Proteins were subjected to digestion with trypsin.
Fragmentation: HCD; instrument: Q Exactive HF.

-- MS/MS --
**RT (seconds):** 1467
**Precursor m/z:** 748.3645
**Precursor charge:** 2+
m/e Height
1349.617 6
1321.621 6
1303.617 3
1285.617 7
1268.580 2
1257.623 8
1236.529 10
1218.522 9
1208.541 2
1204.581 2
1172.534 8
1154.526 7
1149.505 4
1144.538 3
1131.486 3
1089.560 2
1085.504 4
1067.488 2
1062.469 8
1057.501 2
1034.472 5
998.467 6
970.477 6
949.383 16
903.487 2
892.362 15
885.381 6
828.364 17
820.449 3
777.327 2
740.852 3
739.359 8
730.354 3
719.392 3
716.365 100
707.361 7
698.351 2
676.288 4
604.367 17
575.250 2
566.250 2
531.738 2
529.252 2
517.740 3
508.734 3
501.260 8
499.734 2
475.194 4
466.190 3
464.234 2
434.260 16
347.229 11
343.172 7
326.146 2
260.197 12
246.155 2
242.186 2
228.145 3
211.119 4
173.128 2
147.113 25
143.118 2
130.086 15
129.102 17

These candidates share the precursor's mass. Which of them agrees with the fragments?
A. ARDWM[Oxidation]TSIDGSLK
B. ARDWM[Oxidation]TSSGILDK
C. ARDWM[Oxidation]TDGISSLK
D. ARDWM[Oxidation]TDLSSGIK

C, peptide ARDWM[Oxidation]TDGISSLK. b and y ions matched in the spectrum: 15 for A, 10 for B, 21 for C and 14 for D.

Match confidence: 99%
Peak labels: 716.365 [precursor-CH4SO^2], 147.113 [y1], 129.102 [y1-H2O], 604.367 [y6], 828.364 [b7-CH4SO], 434.260 [y4], 949.383 [b8], 130.086 [y1-NH3], 892.362 [b7], 260.197 [y2], 347.229 [y3], 1236.529 [b11], 1218.522 [b11-H2O], 1172.534 [b11-CH4SO], 739.359 [precursor-H2O^2], 1062.469 [b9], 501.260 [a4], 1285.617 [b12-CH4SO], 343.172 [b3], 1349.617 [b12], 885.381 [b8-CH4SO], 1321.621 [a12], 998.467 [b9-CH4SO], 1034.472 [a9], 211.119 [b2-NH3], 676.288 [b5], 1085.504 [b10-CH4SO], 475.194 [b8^2], 1149.505 [b10], 719.392 [y7], 1131.486 [b10-H2O], 228.145 [b2], 466.190 [b8-H2O^2], 1208.541 [a11], 529.252 [b4], 1089.560 [y10-CH4SO], 242.186 [y2-H2O], 326.146 [b3-NH3], 575.250 [b10^2], 1204.581 [y11-CH4SO], 566.250 [b10-H2O^2], 531.738 [b9^2], 1268.580 [y11], 777.327 [b6]